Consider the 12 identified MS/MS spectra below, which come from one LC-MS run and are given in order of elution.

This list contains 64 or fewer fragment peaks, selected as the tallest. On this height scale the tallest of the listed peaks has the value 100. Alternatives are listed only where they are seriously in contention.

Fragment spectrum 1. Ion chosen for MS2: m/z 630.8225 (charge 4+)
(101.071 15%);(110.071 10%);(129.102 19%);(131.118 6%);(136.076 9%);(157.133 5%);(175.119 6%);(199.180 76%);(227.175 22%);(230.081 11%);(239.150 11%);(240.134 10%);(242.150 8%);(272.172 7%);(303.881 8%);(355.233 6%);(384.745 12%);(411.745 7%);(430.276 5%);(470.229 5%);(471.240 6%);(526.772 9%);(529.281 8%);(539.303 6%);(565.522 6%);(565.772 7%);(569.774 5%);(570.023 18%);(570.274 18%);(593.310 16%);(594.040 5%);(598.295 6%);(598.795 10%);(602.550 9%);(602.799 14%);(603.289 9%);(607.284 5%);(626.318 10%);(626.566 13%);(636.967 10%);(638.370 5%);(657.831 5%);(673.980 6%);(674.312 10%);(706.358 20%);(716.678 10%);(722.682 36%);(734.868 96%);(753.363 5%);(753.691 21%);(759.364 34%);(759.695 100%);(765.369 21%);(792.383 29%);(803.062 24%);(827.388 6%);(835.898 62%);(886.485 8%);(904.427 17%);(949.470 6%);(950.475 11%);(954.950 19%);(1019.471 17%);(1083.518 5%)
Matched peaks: y1 +R (175.12), y2 +P (272.17), y6^2 (384.75), y8^2 +C(cam)E (529.28), y9^2 +Q (593.31), y10^2 +E (657.83), y11^2 +P (706.36), y11^3 (471.24), y12^2 +G (734.87), y13^2 +D (792.38), y14^2 +S (835.90), y15^2 +H (904.43), y15^3 (603.29), y16^2 +T (954.95), y16^3 (636.97), y17^2 +E (1019.47), y18^2 +K (1083.52), y18^3 (722.68), y19^3 +Q (765.37), y20^3 +L (803.06), y20^4 (602.55), b2 +LL (227.18), b3 +Q (355.23), b9^2 (526.77), y4-NH3 (539.30), y5-NH3 (638.37), y14-NH3^2 (827.39), a2 (199.18), precursor-H2O^4 (626.32), precursor-NH3^4 (626.57), internal LQ (242.15), Imm-Q (101.07), Imm-H (110.07), y20^4 isotope (602.80)
Best hit: LLQKETHSDGPEQC(cam)ELVQRPR (99%)
Cleavages seen: 16 of 20 | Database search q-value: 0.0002

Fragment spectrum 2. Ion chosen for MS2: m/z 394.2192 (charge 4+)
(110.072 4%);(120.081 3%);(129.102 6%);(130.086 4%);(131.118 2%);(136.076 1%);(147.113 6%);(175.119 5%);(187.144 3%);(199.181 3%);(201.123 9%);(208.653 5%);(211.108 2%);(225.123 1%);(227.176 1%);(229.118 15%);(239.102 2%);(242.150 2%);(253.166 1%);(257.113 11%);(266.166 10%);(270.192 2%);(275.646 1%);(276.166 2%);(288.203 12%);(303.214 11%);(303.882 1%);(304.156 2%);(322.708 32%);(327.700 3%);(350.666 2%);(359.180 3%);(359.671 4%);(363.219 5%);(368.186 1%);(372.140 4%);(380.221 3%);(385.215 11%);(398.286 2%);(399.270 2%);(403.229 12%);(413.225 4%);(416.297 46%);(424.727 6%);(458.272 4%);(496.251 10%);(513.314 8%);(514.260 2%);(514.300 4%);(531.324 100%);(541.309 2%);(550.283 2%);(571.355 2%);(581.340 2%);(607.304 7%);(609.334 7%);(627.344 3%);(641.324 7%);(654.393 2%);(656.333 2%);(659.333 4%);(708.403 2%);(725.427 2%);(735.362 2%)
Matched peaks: y1 +R (175.12), y2 +T (276.17), y3 +H (413.23), y4 +H (550.28), y4^2 (275.65), y5 +G (607.30), y5^2 (304.16), y6 +Q (735.36), y6^2 (368.19), y7^2 +L (424.73), b4 (514.26), b5 +L (627.34), y6-H2O^2 (359.18), y6-NH3^2 (359.67), b2-H2O (225.12), b4-H2O (496.25), b5-H2O (609.33), b6-H2O (708.40), Imm-H (110.07)
Best hit: ELRDLVLQGHHTR (99%)
Cleavages seen: 9 of 12 | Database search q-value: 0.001

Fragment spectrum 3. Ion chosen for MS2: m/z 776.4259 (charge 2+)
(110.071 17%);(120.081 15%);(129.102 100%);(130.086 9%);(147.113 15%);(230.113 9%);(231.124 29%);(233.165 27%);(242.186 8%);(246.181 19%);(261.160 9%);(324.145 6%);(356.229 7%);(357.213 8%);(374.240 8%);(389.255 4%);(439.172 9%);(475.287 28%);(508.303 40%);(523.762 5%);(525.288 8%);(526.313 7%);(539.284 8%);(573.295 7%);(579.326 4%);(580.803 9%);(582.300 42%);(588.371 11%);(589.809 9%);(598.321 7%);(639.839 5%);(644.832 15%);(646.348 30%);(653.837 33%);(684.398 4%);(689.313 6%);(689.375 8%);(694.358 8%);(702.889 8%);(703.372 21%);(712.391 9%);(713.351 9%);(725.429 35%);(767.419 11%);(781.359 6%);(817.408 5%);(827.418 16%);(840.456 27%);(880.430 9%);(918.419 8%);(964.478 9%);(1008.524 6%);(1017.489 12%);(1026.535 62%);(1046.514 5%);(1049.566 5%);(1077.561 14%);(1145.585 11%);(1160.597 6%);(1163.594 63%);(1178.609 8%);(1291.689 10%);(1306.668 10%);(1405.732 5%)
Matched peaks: y1 +K (147.11), y2 +V (246.18), y3 +Q (374.24), y4 +T (475.29), y5 +L (588.37), y6 +H (725.43), y7 +D (840.46), y8 +W (1026.54), y9 +H (1163.59), y9^2 (582.30), y10 +K (1291.69), y10^2 (646.35), y11^2 +L (702.89), b2 +FL (261.16), b3 +K (389.26), b4 +H (526.31), b5 +W (712.39), b6 +D (827.42), b7 +H (964.48), b8 +L (1077.56), b8^2 (539.28), b9 +T (1178.61), b9^2 (589.81), b10 +Q (1306.67), b10^2 (653.84), b11 +V (1405.73), b11^2 (703.37), y1-H2O (129.10), y1-NH3 (130.09), y3-H2O (356.23), y3-NH3 (357.21), y8-H2O (1008.52), y9-H2O (1145.59), y9-H2O^2 (573.30), b4-H2O (508.30), b9-H2O (1160.60), b9-H2O^2 (580.80), b10-H2O^2 (644.83), a2 (233.17), a5 (684.40), a8 (1049.57), precursor-H2O^2 (767.42), internal TQ (230.11), internal LK (242.19), internal HW (324.15), internal HWD (439.17), Imm-H (110.07), Imm-F (120.08)
Best hit: FLKHWDHLTQVK (99%)
Cleavages seen: 11 of 11 | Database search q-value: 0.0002

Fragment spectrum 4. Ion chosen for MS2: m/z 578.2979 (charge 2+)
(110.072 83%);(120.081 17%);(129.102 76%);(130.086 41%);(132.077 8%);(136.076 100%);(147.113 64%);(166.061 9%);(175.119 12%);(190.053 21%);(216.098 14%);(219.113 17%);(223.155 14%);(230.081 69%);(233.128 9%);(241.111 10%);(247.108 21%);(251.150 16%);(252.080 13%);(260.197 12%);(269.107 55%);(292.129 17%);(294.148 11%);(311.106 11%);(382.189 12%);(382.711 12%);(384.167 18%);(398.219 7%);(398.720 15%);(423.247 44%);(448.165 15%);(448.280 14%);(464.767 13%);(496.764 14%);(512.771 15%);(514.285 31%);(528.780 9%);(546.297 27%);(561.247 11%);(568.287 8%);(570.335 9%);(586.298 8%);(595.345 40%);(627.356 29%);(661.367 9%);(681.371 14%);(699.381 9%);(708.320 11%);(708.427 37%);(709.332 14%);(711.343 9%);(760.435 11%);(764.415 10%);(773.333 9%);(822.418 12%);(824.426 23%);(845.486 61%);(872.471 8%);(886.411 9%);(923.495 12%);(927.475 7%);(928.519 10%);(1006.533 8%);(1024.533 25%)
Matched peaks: y1 +K (147.11), y2 +I (260.20), y4 +ST (448.28), y5 +F (595.35), y6 +L (708.43), y7 +H (845.49), y7^2 (423.25), y8^2 +M(ox) (496.76), b2 +YM(ox) (311.11), b3 +H (448.17), b4 +L (561.25), b5 +F (708.32), y1-H2O (129.10), y1-NH3 (130.09), y8-CH4SO (928.52), y8-CH4SO^2 (464.77), b2-CH4SO (247.11), b3-CH4SO (384.17), precursor-CH4SO^2 (546.30), internal HL-CO (223.16), internal HL (251.15), internal HLF (398.22), Imm-H (110.07), Imm-F (120.08), Imm-Y (136.08)
Best hit: YM(ox)HLFSTIK (99%)
Cleavages seen: 7 of 8 | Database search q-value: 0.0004

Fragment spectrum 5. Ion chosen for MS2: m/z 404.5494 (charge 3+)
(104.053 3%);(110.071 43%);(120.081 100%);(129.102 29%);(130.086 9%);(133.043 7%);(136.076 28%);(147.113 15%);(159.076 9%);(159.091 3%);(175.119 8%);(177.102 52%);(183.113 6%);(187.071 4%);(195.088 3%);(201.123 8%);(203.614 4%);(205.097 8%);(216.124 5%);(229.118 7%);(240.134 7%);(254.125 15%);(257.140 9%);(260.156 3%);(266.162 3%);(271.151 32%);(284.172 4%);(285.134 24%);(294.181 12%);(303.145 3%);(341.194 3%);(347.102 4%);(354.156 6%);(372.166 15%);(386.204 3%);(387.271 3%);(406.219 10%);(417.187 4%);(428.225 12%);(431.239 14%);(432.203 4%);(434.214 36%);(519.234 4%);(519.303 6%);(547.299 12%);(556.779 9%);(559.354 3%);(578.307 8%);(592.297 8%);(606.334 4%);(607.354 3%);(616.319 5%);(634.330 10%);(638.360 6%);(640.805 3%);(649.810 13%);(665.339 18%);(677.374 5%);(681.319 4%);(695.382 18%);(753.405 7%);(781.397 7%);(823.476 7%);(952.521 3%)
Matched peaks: y1 +K (147.11), y2 +F (294.18), y3 +H (431.24), y3^2 (216.12), y4 +F (578.31), y5 +S (665.34), b2 +NR (271.15), b3 +Y (434.21), b4 +L (547.30), b5 +S (634.33), b6 +F (781.40), y1-H2O (129.10), y1-NH3 (130.09), b2-NH3 (254.13), b3-NH3 (417.19), b5-H2O (616.32), a3 (406.22), a4 (519.30), a5 (606.33), a6 (753.41), internal LS-H2O (183.11), internal LS (201.12), internal FH-CO (257.14), internal FH (285.13), internal SFH-H2O (354.16), internal SFH (372.17), internal FHF (432.20), internal SFHF (519.23), Imm-H (110.07), Imm-F (120.08), Imm-Y (136.08)
Best hit: NRYLSFHFK (99%)
Cleavages seen: 7 of 8 | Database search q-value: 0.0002
Likely co-fragmented peptide: GFLDAC(cam)EKGPLSGHK/4 at m/z 404.70, with b2 (205.10), y2 (284.17), y3 (341.19), y4 (428.23), y6 (638.36), y7 (695.38), y8 (823.48), y9 (952.52)

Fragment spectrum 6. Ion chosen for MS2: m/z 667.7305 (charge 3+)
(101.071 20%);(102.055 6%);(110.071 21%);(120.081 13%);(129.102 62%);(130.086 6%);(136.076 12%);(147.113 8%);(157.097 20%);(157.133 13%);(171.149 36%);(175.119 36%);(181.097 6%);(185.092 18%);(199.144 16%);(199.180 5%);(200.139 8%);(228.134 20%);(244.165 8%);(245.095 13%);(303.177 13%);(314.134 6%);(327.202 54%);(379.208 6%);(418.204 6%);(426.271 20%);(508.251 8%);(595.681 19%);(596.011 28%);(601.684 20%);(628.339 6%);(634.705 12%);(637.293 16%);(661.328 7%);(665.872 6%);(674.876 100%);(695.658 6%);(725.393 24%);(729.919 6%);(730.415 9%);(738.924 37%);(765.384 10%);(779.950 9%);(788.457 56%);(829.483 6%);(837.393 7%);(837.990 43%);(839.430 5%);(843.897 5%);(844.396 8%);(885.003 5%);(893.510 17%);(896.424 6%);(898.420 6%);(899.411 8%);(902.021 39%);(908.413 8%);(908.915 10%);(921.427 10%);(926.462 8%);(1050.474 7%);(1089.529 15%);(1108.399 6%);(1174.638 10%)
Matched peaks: y1 +R (175.12), y11^2 (674.88), y12^2 +K (738.92), y13^2 +V (788.46), y14^2 +V (837.99), y15^2 +Q (902.02), y15^3 (601.68), y16^3 +V (634.71), b2 +VV (199.14), b3 +Q (327.20), b4 +V (426.27), y11-H2O^2 (665.87), y12-H2O^2 (729.92), y12-NH3^2 (730.42), y13-NH3^2 (779.95), y14-NH3^2 (829.48), y15-NH3^2 (893.51), a2 (171.15), internal VQ-CO (200.14), internal VQ (228.13), Imm-Q (101.07), Imm-H (110.07), Imm-F (120.08)
Best hit: VVQVVKPHTPLIRFPDR (90%)
Cleavages seen: 7 of 16 | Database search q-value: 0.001

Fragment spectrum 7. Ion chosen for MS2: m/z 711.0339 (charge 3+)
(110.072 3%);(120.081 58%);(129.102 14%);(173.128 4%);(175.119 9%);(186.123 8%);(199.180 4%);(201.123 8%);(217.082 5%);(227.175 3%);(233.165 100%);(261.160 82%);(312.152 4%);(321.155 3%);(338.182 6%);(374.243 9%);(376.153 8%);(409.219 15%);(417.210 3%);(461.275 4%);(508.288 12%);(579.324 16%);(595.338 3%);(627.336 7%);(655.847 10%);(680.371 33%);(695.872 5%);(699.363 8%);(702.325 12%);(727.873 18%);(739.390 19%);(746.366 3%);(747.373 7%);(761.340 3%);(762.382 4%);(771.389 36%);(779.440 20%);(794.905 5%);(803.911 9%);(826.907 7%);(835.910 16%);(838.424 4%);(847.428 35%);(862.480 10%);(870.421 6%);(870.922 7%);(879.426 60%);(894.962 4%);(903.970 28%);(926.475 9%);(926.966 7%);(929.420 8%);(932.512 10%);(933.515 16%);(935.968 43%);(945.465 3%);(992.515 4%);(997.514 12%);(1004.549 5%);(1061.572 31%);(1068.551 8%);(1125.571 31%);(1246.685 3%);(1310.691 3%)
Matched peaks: y1 +R (175.12), y2 +Y (338.18), y3 +A (409.22), y4 +V (508.29), y5 +A (579.32), y6 +T (680.37), y7 +V (779.44), y8 +M(ox) (926.48), y9 +A (997.51), y10 +A (1068.55), y11 +G (1125.57), y12^2 +K (627.34), y13 +G (1310.69), y13^2 (655.85), y14^2 +S (699.36), y15^2 +G (727.87), y16^2 +S (771.39), y17^2 +E (835.91), y18^2 +S (879.43), y19^2 +L (935.97), y20^2 +L (992.52), b2 +FL (261.16), b3 +L (374.24), b4 +S (461.28), y2-NH3 (321.16), y8-CH4SO (862.48), y9-CH4SO (933.52), y10-CH4SO (1004.55), y11-CH4SO (1061.57), y12-CH4SO^2 (595.34), y13-CH4SO (1246.69), y15-CH4SO^2 (695.87), y16-CH4SO^2 (739.39), y16-H2O^2 (762.38), y17-CH4SO^2 (803.91), y17-H2O^2 (826.91), y18-CH4SO^2 (847.43), y18-H2O^2 (870.42), y18-NH3^2 (870.92), y19-CH4SO^2 (903.97), y19-H2O^2 (926.97), a2 (233.17), internal LS-CO (173.13), internal GK (186.12), internal LL-CO (199.18), internal LS (201.12), internal SE (217.08), internal LL (227.18), Imm-F (120.08)
Best hit: FLLSESGSGKGAAM(ox)VTAVAYR (99%)
Cleavages seen: 20 of 20 | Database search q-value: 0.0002

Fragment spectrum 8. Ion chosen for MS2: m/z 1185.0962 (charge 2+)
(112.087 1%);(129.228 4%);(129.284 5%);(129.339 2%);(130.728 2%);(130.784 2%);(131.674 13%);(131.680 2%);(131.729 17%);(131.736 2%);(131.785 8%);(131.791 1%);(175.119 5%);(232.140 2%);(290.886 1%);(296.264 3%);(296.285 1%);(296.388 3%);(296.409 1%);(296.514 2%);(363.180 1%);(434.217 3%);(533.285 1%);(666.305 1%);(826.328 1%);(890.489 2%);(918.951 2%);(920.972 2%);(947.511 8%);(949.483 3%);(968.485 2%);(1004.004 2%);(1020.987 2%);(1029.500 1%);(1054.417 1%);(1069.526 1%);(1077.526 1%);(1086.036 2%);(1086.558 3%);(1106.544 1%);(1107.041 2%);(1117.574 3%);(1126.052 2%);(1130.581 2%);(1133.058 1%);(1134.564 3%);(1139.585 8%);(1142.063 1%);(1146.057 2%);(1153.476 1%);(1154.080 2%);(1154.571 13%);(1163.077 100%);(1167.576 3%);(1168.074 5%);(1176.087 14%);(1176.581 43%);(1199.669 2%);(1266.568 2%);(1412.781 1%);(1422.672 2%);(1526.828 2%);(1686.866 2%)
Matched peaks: y1 +R (175.12), y2 +G (232.14), y3 +M (363.18), y4 +A (434.22), y5 +V (533.29), y8 +PFL (890.49), y9 +G (947.51), y16^2 (920.97), y17^2 +G (949.48), y18^2 +C(cam) (1029.50), y19^2 +L (1086.04), y20^2 +P (1134.56), b6 (666.31), b7 +C(cam) (826.33), b9 +NN (1054.42), b10 +V (1153.48), b11 +I (1266.57), b12 +R (1422.67), b16^2 (918.95), b17^2 +V (968.49), b18^2 +A (1004.00), b19^2 +M (1069.53), y11-NH3 (1199.67), y13-NH3 (1412.78), y14-NH3 (1526.83), y15-NH3 (1686.87), y18-NH3^2 (1020.99), y19-NH3^2 (1077.53), y20-NH3^2 (1126.05), precursor-H2O^2 (1176.09), precursor-NH3^2 (1176.58), Imm-R-NH3 (112.09)
Best hit: TPLC(cam)GHC(cam)NNVIRGPFLVAMGR (99%)
Cleavages seen: 17 of 20 | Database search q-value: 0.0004

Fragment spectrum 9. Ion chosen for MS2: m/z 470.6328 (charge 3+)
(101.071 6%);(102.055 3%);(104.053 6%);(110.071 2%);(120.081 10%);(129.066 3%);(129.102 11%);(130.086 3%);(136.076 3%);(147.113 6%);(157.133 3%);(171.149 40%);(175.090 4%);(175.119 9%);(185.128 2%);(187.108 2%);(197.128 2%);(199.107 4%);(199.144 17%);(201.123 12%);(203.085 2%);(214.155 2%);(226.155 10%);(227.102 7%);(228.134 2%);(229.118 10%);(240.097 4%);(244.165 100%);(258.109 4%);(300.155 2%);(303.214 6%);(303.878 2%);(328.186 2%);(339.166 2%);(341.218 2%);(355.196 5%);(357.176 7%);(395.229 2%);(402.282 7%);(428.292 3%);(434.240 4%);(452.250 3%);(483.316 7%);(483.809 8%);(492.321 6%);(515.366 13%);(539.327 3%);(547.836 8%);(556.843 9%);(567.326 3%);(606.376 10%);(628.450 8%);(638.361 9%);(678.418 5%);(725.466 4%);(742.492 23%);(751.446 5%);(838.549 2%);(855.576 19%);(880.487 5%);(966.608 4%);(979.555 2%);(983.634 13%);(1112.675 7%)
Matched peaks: y1 +R (175.12), y2 +K (303.21), y3 +V (402.28), y4 +L (515.37), y5 +L (628.45), y6 +N (742.49), y7 +L (855.58), y7^2 (428.29), y8 +Q (983.63), y8^2 (492.32), y9 +E (1112.68), y9^2 (556.84), y10^2 +V (606.38), b2 +VV (199.14), y6-NH3 (725.47), y7-NH3 (838.55), y8-NH3 (966.61), y8-NH3^2 (483.81), y9-H2O^2 (547.84), a2 (171.15), internal VE-CO (201.12), internal LN (228.13), internal VE (229.12), internal EQ-H2O (240.10), internal EQ (258.11), internal VVE (328.19), internal VEQ-H2O (339.17), internal LNL (341.22), internal VEQ (357.18), Imm-Q (101.07), Imm-E (102.06)
Best hit: VVVEQLNLLVKR (99%)
Cleavages seen: 10 of 11 | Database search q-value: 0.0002

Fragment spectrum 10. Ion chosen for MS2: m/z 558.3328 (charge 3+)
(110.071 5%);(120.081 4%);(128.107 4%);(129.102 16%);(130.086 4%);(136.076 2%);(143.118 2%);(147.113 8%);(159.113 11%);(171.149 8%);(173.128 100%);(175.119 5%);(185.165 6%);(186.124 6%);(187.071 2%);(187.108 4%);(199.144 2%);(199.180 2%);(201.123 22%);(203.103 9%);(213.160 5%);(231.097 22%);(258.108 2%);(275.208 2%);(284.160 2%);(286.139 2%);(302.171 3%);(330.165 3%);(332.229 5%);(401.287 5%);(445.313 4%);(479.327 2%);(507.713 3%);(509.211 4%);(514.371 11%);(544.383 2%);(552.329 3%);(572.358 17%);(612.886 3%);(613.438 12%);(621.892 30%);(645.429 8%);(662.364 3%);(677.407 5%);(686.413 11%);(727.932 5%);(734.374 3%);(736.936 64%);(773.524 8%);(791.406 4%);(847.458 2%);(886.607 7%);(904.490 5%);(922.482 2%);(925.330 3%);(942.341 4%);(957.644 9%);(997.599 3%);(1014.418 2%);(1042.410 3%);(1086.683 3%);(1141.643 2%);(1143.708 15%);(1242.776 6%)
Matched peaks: y1 +K (147.11), y2 +K (275.21), y3 +G (332.23), y4 +L (445.31), y5 +V (544.38), y6 +T (645.43), y7 +K (773.52), y8 +L (886.61), y9 +A (957.64), y9^2 (479.33), y10 +E (1086.68), y11 +G (1143.71), y11^2 (572.36), y12 +V (1242.78), y12^2 (621.89), y13^2 +E (686.41), y14^2 +T (736.94), b2 +SI (201.12), b3 +T (302.17), y1-H2O (129.10), y1-NH3 (130.09), y12-H2O^2 (612.89), y13-H2O^2 (677.41), y14-H2O^2 (727.93), b3-H2O (284.16), a2 (173.13), precursor-H2O^3 (552.33), internal VL-CO (185.17), internal GK (186.12), internal GE (187.07), internal TE-CO (203.10), internal VL (213.16), internal TE (231.10), internal GEA (258.11), internal EVG (286.14), internal TEV (330.17)
Best hit: SITEVGEALKTVLGKK (99%)
Cleavages seen: 14 of 15 | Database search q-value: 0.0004

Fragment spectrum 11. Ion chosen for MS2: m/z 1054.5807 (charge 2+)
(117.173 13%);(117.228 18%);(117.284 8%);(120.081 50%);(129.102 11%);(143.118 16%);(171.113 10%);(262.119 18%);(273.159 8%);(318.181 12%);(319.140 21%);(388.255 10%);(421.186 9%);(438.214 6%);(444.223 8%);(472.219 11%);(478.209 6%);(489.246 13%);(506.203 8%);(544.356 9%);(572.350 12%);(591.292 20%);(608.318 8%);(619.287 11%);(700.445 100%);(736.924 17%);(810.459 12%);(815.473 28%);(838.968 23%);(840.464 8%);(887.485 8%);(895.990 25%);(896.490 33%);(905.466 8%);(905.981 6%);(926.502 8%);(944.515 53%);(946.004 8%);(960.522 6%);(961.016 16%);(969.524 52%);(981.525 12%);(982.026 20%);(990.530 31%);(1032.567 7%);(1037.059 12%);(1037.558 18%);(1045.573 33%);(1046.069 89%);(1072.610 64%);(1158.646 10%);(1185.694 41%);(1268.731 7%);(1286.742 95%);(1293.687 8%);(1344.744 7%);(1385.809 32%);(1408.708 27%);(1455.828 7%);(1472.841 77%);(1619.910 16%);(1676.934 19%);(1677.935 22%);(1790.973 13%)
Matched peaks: y4 (388.26), y5 +R (544.36), y7 +GV (700.45), y8 +D (815.47), y9 +E (944.52), y10 +K (1072.61), y11 +L (1185.69), y12 +T (1286.74), y13 +V (1385.81), y14 +S (1472.84), y14^2 (736.92), y15 +F (1619.91), y15^2 (810.46), y16 +G (1676.93), y16^2 (838.97), y17 +N (1790.97), y17^2 (895.99), y18^2 +F (969.52), b2 +GI (171.11), b3 +F (318.18), b5 +NG (489.25), b12 (1293.69), b13 +D (1408.71), b18^2 (946.00), b19^2 +A (981.53), y1-H2O (129.10), y9-H2O (926.50), y12-H2O (1268.73), y14-NH3 (1455.83), y17-NH3^2 (887.49), y18-H2O^2 (960.52), y18-NH3^2 (961.02), b5-NH3 (472.22), b6-NH3 (619.29), a2 (143.12), precursor-H2O^2 (1045.57), precursor-NH3^2 (1046.07), internal FN (262.12), internal FNG (319.14), Imm-F (120.08), y17^2 isotope (896.49), b19^2 isotope (982.03), y16 isotope (1677.94)
Best hit: GIFNGFSVTLKEDGVRGLAK (99%)
Cleavages seen: 16 of 19 | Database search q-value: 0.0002

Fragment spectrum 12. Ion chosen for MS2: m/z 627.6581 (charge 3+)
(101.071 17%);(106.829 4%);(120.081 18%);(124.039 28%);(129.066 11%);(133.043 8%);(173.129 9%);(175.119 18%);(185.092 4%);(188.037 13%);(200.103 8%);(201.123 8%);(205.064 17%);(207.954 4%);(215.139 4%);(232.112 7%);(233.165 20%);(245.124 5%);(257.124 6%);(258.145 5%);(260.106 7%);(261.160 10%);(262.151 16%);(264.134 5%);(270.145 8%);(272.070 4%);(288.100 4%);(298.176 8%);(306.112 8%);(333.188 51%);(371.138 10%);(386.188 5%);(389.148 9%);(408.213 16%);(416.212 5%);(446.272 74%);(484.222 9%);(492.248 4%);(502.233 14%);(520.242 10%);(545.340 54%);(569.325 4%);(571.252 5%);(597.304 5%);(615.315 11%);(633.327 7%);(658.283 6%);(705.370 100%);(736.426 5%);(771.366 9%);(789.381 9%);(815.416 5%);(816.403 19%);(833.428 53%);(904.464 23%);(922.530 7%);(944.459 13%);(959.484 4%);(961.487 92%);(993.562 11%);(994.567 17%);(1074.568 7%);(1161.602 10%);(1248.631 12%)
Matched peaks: y1 +R (175.12), y2 +S (262.15), y3 +A (333.19), y4 +I (446.27), y5 +V (545.34), y6 +C(cam) (705.37), y7 +Q (833.43), y8 +A (904.46), y9 +G (961.49), y10 +L (1074.57), y11 +S (1161.60), y12 +S (1248.63), b2 +GM(ox) (205.06), b3 +T (306.11), b5 +TL (520.24), b6 +L (633.33), y2-NH3 (245.12), y7-H2O (815.42), y7-NH3 (816.40), y7-H2O^2 (408.21), y9-NH3 (944.46), b3-H2O (288.10), b4-H2O (389.15), b5-H2O (502.23), b6-CH4SO (569.33), b6-H2O (615.32), b8-H2O (789.38), b10-H2O (959.48), a5 (492.25), internal GA (129.07), internal LS-CO (173.13), internal AQ (200.10), internal LS (201.12), internal TL (215.14), internal C(cam)V-CO (232.11), internal GAQ (257.12), internal SLG (258.15), internal C(cam)V (260.11), Imm-Q (101.07), Imm-C(cam) (133.04)
Best hit: GM(ox)TTLLSSLGAQC(cam)VIASR (99%)
Cleavages seen: 15 of 17 | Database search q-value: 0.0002

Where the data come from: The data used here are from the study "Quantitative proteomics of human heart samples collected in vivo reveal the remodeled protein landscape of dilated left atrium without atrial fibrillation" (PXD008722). Sample species: Homo sapiens. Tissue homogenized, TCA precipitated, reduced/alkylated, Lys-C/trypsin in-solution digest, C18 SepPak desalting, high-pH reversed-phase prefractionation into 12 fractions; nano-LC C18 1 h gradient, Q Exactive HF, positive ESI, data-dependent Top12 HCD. The sample: material: right atrium biopsy; clinical group: mitral valve regurgitation; fraction: 6. Digestion of the proteins employed trypsin. Precursor fragmentation: HCD.